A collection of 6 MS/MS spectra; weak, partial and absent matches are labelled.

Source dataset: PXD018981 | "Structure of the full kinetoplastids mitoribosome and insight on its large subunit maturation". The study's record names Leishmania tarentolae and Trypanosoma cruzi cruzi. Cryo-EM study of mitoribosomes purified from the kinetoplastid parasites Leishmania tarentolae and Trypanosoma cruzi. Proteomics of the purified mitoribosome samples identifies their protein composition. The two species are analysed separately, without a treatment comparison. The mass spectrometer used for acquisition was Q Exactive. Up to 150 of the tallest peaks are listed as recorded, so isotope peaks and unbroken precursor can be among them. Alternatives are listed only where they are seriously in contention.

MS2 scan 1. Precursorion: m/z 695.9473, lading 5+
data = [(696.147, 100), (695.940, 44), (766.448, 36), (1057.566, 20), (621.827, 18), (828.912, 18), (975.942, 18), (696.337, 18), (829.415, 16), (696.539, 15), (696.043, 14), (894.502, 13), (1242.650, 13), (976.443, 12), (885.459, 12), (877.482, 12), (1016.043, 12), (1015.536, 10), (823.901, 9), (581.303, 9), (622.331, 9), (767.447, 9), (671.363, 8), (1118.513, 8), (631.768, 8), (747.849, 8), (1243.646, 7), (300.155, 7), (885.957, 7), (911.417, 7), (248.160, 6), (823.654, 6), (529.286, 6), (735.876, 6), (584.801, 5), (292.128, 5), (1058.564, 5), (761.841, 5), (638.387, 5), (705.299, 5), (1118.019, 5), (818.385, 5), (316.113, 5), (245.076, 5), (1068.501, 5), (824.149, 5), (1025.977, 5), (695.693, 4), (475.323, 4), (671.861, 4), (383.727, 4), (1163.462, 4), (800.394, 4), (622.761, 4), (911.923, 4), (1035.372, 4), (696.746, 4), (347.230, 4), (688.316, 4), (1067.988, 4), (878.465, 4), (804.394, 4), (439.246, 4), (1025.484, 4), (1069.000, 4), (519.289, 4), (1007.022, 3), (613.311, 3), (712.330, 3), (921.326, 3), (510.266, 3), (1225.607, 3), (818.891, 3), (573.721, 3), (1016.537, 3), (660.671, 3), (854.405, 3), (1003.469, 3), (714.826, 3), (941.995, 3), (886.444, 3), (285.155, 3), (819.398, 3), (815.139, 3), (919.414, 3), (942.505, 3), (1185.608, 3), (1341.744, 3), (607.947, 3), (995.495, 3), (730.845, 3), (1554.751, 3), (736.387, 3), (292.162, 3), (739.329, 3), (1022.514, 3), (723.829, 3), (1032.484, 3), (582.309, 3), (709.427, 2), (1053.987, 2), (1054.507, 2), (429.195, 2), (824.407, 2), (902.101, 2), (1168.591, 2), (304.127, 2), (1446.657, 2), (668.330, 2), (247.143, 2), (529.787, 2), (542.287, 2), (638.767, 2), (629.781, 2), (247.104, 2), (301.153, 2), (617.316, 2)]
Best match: ALDEEM(ox)ERDNKVFILGEEVGQYQGAYKVTK (99%)
Mods: oxidation on M6 | Share of listed intensity explained: 69% | Bond coverage: 19 of 29 | Order not shown by the fragments: A1-D3, E5-V12, T29-K30
Matched peaks:
ion	m/z
y2	248.160
y3	347.230
y4	475.323
y5	638.387
y6	709.427
y7	766.448
y7^2	383.727
y8	894.502
y9	1057.566
y9^2	529.286
y10	1185.608
y11	1242.650
y11^2	621.827
y12^2	671.363
y13^2	735.876
y14^2	800.394
y15^2	828.912
y16^2	885.459
y17^2	941.995
y18^2	1015.536
b3	300.155
b4	429.195
b12	1446.657
b12^2	723.829
b17^2	1003.469
b18^2	1067.988
b18^3	712.330
y8-NH3	877.482
y8-NH3^2	439.246
y10-NH3	1168.591
y10-NH3^2	584.801
y11-NH3	1225.607
y11-NH3^2	613.311
y18-NH3^2	1007.022
b12-H2O^2	714.826
parent^5	695.940
internal-DE	245.076
internal-VF	247.143
internal-VGQ	285.155
internal-QY	292.128
internal-YK	292.162
internal-GEE	316.113
b3 13C	301.153
y9^2 13C	529.787
y11^2 13C	622.331
y12^2 13C	671.861
parent^5 13C	696.147
parent^5 13C2	696.337
parent^5 13C3	696.539
y13^2 13C	736.387
y7 13C	767.447
y15^2 13C	829.415
y16^2 13C	885.957
y16^2 13C2	886.444
y17^2 13C	942.505
y18^2 13C	1016.043
y18^2 13C2	1016.537
y9 13C	1058.564
b18^2 13C	1068.501
b18^2 13C2	1069.000
y11 13C	1243.646

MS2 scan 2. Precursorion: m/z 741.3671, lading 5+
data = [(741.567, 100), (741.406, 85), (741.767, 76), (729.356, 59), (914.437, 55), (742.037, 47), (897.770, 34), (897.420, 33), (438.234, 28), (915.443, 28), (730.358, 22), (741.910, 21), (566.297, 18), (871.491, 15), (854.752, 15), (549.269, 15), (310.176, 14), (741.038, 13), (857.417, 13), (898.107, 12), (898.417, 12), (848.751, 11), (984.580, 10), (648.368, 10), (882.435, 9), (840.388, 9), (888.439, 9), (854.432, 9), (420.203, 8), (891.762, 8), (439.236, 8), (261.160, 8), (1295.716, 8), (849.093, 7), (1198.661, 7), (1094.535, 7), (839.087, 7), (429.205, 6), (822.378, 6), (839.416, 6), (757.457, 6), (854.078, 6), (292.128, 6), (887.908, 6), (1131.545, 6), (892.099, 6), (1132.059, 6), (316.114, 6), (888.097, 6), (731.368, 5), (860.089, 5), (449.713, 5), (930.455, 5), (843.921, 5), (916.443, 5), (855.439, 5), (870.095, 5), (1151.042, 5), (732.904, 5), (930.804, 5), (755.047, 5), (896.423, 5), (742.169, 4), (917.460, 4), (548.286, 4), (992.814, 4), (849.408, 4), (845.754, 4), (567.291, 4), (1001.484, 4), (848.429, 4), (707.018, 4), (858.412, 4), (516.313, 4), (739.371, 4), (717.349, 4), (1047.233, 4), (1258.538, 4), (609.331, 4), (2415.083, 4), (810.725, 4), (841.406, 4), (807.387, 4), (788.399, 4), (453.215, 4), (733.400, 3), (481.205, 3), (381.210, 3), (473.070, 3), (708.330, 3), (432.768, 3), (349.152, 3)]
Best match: unidentified

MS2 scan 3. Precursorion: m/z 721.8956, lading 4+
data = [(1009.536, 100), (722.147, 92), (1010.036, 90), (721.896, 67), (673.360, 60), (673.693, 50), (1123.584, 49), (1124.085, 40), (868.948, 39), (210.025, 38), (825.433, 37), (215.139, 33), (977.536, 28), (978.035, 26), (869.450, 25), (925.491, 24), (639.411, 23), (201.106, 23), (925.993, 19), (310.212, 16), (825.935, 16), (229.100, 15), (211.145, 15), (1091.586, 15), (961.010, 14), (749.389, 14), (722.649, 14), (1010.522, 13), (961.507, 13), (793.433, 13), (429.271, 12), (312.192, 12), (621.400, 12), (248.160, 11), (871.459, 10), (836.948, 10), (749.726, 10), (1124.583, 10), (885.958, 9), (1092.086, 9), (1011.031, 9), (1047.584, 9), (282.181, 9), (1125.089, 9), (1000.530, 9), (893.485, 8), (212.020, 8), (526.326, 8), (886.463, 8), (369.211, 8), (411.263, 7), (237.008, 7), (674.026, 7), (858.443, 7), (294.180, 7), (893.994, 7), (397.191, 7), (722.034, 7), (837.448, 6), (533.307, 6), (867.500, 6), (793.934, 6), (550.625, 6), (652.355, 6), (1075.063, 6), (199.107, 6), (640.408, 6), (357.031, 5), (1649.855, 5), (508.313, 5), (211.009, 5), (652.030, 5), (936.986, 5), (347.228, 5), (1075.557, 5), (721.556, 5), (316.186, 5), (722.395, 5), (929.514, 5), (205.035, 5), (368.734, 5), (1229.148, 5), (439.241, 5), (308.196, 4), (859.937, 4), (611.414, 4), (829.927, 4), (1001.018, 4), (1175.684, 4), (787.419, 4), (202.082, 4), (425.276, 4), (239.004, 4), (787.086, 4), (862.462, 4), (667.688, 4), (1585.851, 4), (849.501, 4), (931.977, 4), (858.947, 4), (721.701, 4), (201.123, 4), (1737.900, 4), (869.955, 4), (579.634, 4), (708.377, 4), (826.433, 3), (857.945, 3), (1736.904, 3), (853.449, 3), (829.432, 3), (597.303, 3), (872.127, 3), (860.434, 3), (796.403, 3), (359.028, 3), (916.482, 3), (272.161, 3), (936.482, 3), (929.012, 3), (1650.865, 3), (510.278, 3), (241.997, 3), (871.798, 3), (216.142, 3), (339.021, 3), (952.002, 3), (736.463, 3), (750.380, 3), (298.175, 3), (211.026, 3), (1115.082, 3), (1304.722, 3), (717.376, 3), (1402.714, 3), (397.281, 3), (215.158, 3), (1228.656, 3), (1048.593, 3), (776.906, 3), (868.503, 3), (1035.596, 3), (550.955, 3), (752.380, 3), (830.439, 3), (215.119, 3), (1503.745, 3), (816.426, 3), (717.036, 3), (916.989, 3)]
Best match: LTITPIPMPALSPTM(ox)EKGKISEWVTK (99%)
Mods: oxidation on M15 | Share of listed intensity explained: 86% | Bond coverage: 19 of 25 | Order not shown by the fragments: L1-T2, I3-T4, T14-M15, G18-K19, S21-E22, T25-K26
Matched peaks:
ion	m/z
y2	248.160
y3	347.228
y4	533.307
y6	749.389
y7	862.462
y9	1047.584
y10	1175.684
y11	1304.722
y13^2	776.906
y14	1649.855
y14^2	825.433
y14^3	550.625
y15	1736.904
y15^2	868.948
y15^3	579.634
y16^2	925.491
y17^2	961.010
y18^2	1009.536
y18^3	673.360
y19^2	1075.063
y19^3	717.036
y20^2	1123.584
y21^3	787.086
y22^2	1228.656
b2	215.139
b4	429.271
b5	526.326
b6	639.411
b7	736.463
b8	867.500
b10	1035.596
y14-CH4SO	1585.851
y14-CH4SO^2	793.433
y14-H2O^2	816.426
y15-CH4SO^2	836.948
y15-H2O^2	859.937
y16-CH4SO^2	893.485
y16-H2O^2	916.482
y17-CH4SO^2	929.012
y17-H2O^2	952.002
y18-CH4SO^2	977.536
y18-H2O^2	1000.530
y18-NH3^2	1001.018
y20-CH4SO^2	1091.586
y20-NH3^2	1115.082
b3-H2O	310.212
b4-H2O	411.263
b5-H2O	508.313
b6-H2O	621.400
b8-H2O	849.501
a6	611.414
parent^4	721.896
internal-TP	199.107
internal-PM-CO	201.106
internal-LS	201.123
internal-PI	211.145
internal-PM	229.100
internal-ALS	272.161
internal-PAL	282.181
internal-ITP-H2O	294.180
internal-LSP	298.175
internal-PIP	308.196
internal-ITP	312.192
internal-TIT	316.186
internal-PALS	369.211
internal-PMPA	397.191
internal-ITPI	425.276
internal-PIPM	439.241
internal-PMPAL	510.278
internal-PMPALS	597.303
b2 13C	216.142
y14^3 13C	550.955
b6 13C	640.408
y18^3 13C	673.693
y18^3 13C2	674.026
y19^3 13C	717.376
parent^4 13C	722.147
parent^4 13C2	722.395
parent^4 13C3	722.649
y6 13C	750.380
y21^3 13C	787.419
y14-CH4SO^2 13C	793.934
y14^2 13C	825.935
y14^2 13C2	826.433
y15-CH4SO^2 13C	837.448
y15-H2O^2 13C	860.434
b8 13C	868.503
y15^2 13C	869.450
y15^2 13C2	869.955
y16-CH4SO^2 13C	893.994
y16-H2O^2 13C	916.989
y16^2 13C	925.993
y17-CH4SO^2 13C	929.514
y17^2 13C	961.507
y18-CH4SO^2 13C	978.035
y18^2 13C	1010.036
y18^2 13C2	1010.522
y18^2 13C3	1011.031
y9 13C	1048.593
y19^2 13C	1075.557
y20-CH4SO^2 13C	1092.086
y20^2 13C	1124.085
y20^2 13C2	1124.583
y20^2 13C3	1125.089
y22^2 13C	1229.148
y14 13C	1650.865
y15 13C	1737.900

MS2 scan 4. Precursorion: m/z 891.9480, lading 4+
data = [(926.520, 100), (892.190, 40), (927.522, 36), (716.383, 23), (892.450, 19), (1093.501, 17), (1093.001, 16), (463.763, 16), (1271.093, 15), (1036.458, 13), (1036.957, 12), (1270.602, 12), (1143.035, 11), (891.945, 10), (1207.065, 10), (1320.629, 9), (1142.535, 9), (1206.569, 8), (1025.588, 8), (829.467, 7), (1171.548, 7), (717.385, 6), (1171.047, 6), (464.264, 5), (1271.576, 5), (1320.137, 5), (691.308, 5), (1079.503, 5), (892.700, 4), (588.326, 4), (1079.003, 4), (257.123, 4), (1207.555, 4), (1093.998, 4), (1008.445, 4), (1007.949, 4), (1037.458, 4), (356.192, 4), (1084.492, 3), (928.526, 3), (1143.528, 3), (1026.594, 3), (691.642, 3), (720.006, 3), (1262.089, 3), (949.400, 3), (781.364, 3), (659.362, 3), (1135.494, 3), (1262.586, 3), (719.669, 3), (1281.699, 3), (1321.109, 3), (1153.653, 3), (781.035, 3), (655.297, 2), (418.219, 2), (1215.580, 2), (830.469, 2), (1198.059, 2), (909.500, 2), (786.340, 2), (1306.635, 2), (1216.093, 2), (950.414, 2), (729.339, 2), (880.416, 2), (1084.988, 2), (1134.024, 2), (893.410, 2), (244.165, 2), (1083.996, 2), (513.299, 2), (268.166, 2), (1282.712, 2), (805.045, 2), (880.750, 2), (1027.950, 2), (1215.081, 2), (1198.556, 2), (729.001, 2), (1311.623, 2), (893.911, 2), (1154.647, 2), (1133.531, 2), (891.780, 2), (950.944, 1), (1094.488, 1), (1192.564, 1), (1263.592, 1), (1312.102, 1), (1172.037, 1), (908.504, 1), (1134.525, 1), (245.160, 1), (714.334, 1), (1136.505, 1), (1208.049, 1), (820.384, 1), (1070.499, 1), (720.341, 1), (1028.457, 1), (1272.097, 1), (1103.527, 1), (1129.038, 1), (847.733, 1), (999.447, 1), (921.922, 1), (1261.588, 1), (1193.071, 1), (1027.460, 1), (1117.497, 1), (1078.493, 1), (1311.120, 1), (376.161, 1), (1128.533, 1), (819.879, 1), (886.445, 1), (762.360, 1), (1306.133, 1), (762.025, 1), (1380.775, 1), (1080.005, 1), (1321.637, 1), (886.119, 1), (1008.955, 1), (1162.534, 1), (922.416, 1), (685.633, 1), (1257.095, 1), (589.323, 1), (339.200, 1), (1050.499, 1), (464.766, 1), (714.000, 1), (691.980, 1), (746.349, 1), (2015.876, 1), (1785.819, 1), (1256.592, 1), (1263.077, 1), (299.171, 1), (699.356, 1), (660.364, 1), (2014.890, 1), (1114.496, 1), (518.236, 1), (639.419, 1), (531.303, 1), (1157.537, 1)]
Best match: none found

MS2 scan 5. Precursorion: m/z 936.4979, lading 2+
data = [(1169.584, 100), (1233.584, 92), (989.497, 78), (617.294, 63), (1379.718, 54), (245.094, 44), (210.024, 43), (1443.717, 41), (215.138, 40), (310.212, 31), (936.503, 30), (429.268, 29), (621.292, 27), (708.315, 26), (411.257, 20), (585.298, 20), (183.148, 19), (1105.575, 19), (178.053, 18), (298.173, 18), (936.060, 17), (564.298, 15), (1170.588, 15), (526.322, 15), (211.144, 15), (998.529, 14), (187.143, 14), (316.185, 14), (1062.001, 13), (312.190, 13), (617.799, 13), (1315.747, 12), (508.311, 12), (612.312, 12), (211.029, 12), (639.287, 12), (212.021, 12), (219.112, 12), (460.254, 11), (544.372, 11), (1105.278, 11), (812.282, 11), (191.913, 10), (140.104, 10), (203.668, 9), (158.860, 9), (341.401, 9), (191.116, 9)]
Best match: not identified

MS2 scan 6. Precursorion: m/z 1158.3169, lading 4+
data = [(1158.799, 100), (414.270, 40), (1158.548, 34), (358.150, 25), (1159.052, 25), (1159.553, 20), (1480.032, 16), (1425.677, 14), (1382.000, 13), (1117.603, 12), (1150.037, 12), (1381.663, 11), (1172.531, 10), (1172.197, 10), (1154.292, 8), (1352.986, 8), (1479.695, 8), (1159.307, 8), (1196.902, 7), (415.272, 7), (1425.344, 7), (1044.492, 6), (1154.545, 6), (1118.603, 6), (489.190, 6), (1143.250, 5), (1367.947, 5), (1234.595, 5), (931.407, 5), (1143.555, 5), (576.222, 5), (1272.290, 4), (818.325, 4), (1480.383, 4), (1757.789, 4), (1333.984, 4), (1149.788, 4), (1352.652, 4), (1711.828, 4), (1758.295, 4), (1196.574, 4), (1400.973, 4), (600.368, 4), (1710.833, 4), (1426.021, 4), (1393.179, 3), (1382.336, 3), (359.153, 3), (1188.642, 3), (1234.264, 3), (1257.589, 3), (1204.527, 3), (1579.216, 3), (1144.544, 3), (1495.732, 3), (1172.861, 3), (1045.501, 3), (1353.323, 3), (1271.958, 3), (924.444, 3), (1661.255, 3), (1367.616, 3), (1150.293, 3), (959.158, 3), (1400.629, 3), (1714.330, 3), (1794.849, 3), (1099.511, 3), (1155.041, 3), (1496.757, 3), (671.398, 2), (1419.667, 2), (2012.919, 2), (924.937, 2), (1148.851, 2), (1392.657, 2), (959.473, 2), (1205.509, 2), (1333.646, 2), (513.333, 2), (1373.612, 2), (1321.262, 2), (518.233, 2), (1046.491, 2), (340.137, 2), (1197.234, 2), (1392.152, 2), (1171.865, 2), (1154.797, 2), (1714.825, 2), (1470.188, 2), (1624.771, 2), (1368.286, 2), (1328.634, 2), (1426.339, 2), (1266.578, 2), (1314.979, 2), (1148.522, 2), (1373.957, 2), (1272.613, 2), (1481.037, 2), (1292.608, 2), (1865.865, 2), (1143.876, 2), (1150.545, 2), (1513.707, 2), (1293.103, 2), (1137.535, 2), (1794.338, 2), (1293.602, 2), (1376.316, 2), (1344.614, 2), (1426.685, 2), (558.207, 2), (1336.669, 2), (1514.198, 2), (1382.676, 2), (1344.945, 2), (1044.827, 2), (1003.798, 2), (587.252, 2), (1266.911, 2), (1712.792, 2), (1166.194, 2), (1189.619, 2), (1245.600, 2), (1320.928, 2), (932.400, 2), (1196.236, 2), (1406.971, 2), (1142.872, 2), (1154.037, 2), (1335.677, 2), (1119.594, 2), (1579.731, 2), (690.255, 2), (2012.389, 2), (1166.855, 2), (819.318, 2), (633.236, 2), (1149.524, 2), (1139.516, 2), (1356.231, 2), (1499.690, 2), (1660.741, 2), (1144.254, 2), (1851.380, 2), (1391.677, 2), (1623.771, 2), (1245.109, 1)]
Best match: GHYMSGGQLLC(cam)PVVFRGPNGASAGVAAQHSQC(cam)FAPWYASVPGLK (99%)
Mods: carbamidomethylation on C11 and carbamidomethylation on C32 | Share of listed intensity explained: 34% | Bond coverage: 25 of 43 | Order not shown by the fragments: G1-Y3, P12-V13, F15-S22, G24-A26, A27-Q28, P35-Y37, P41-K44
Matched peaks:
ion	m/z
y4	414.270
y5	513.333
y6	600.368
y7	671.398
y10	1117.603
y11	1188.642
y12	1335.677
y13	1495.732
y14	1623.771
y15	1710.833
y16^2	924.444
y21^2	1137.535
y33^3	1142.872
y34^3	1196.236
b3	358.150
b4	489.190
b5	576.222
b6	633.236
b7	690.255
b8	818.325
b9	931.407
b10	1044.492
b11	1204.527
b13	1400.629
b14	1499.690
b22^2	1143.555
b26^2	1292.608
b28^2	1392.152
b34^3	1171.865
y26-H2O^2	1328.634
b3-H2O	340.137
b5-H2O	558.207
b33-H2O^2	1712.792
parent-NH3^4	1154.037
internal-APWY	518.233
b3 13C	359.153
y4 13C	415.272
b8 13C	819.318
y16^2 13C	924.937
b9 13C	932.400
b10 13C	1045.501
b10 13C2	1046.491
y10 13C	1118.603
y10 13C2	1119.594
parent-NH3^4 13C	1154.292
parent-NH3^4 13C2	1154.545
parent-NH3^4 13C3	1154.797
y34^3 13C	1196.574
y34^3 13C2	1196.902
y34^3 13C3	1197.234
b26^2 13C	1293.103
b26^2 13C2	1293.602
y12 13C	1336.669
b28^2 13C	1392.657
b28^2 13C2	1393.179
y13 13C	1496.757
y14 13C	1624.771
y15 13C	1711.828